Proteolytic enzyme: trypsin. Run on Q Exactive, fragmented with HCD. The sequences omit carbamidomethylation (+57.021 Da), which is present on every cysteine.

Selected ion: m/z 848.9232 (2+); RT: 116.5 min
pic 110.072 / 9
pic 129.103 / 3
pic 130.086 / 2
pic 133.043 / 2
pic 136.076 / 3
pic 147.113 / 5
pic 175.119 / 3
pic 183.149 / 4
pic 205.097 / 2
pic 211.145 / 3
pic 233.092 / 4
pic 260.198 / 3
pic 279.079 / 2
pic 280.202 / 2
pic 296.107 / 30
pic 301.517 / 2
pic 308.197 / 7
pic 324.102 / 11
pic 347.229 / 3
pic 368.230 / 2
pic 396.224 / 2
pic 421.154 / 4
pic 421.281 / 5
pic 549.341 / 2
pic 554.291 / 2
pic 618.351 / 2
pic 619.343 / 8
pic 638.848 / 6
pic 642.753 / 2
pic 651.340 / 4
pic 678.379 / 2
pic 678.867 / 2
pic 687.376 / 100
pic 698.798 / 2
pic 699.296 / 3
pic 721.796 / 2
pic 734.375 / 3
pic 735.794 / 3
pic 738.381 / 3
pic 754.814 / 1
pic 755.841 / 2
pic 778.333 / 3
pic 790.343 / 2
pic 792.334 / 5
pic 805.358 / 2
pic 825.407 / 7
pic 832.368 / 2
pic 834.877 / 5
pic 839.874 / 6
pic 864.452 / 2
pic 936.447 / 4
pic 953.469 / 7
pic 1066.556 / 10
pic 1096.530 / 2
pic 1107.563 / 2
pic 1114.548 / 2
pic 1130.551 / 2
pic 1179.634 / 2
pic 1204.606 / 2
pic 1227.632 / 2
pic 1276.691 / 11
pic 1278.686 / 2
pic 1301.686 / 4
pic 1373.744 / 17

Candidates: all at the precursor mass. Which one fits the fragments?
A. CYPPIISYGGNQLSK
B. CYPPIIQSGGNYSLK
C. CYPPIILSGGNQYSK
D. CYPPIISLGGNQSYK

Result: B, CYPPIIQSGGNYSLK. Looking at matched b and y ions, we get 11 for A, 14 for B, 10 for C and 10 for D.

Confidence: almost certain
Peak annotations:
  147.113 y1
  260.198 y2
  347.229 y3
  738.381 y7
  825.407 y8
  953.469 y9
  1066.556 y10
  1179.634 y11
  1276.691 y12
  638.848 y12(2+)
  1373.744 y13
  687.376 y13(2+)
  324.102 b2
  421.154 b3
  129.103 y1-H2O
  130.086 y1-NH3
  936.447 y9-NH3
  678.867 y13-NH3(2+)
  133.043 a1
  296.107 a2
  183.149 internal-PI-CO
  211.145 internal-PI
  308.197 internal-PPI
  421.281 internal-PPII
  549.341 internal-PPIIQ
  136.076 immonium Y